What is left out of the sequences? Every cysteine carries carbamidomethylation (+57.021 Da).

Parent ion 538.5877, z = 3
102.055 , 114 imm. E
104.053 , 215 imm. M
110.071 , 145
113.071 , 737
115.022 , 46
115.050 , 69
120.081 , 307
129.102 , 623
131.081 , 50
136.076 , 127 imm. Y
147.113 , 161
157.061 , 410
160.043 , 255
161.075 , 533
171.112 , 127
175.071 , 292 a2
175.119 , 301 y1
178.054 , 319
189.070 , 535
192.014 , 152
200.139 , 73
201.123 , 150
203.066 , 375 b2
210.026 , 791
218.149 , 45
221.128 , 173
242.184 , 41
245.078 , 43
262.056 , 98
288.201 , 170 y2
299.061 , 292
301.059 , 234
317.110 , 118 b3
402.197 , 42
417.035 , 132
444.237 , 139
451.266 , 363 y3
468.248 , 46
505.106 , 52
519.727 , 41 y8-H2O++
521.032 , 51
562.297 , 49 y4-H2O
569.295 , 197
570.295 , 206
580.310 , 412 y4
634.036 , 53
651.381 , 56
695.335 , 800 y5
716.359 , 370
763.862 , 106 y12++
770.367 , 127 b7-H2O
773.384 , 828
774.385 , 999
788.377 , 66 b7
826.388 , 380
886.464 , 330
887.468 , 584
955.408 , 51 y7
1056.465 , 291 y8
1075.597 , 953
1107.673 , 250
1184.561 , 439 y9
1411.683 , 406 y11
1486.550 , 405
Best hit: SDNLKTEMDEYIR [almost certain, 99%]
Mods: none
Elemental formula: C67H108N18O26S
Precursor mass error: +0.6 ppm
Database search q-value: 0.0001
Organism: Escherichia coli
Observed mass: 1612.741 Da
Order not shown by the fragments: none

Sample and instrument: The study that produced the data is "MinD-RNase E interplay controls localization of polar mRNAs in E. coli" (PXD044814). The sample was taken from Escherichia coli. Experimental condition: strain: chi1488 (minicell-producing); material: minicells (cell poles); extract: anti-GFP pull-down of MS2-GFP-bound RNA, on-bead tryptic digest. Proteins were cut into peptides with trypsin. Measured on Q Exactive Plus. These are deconvoluted peaks, so an ion of higher charge, the precursor included, can appear at its 1+ m/z.